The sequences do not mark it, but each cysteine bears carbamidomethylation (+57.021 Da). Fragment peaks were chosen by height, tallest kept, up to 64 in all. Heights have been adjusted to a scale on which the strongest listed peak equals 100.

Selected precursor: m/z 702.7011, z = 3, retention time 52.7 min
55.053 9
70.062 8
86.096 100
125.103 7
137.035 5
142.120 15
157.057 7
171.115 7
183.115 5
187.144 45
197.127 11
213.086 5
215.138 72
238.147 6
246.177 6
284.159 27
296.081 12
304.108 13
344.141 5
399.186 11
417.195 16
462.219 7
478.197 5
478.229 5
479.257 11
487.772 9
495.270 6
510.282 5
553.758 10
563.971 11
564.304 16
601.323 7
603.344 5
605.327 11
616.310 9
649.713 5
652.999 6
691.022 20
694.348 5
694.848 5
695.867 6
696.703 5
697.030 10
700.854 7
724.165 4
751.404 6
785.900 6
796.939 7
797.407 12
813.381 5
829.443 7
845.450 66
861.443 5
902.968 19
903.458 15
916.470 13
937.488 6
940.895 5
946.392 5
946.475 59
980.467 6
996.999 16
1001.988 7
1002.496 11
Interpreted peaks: y2 +VK = 246.177, y3++ +F = 197.127, y5 +PD = 605.327, y7 +QQ = 861.443, y8++ +L = 487.772, y11++ +RPY = 695.867, y14++ +PTT = 845.450, y15++ +D = 902.968, y16++ +S = 946.475, y17++ +T = 996.999, b2 +LT = 215.138, b4 +SD = 417.195, y8-NH3++ = 479.257, y16-H2O++ = 937.488, b3-H2O = 284.159, b4-H2O = 399.186, a2 = 187.144, p-H2O+++ = 696.703, p-NH3+++ = 697.030, int DP = 213.086, immonium P = 70.062, immonium L/I = 86.096
Candidate: LTSDPTTRPYLQQPDFVK
Confidence: 99%
Not ruled out: nothing close
Chemical formula: C95H148N24O30
Calculated monoisotopic mass: 2105.0793 Da
Precursor mass error: +1.0 ppm
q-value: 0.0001
From protein: Heat shock protein STI (L484_019004, W9R4M6)
Location: 142-159
Observed mass: 2105.081 Da

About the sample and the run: The biological material was derived from Morus alba. Conditions of this sample: material: suspension culture cells; extract: total protein, phenol extraction, tryptic digest. Cleaved with trypsin. The peptide ions were fragmented by CID; the mass spectrometer was 6550 iFunnel Q-TOF LC/MS.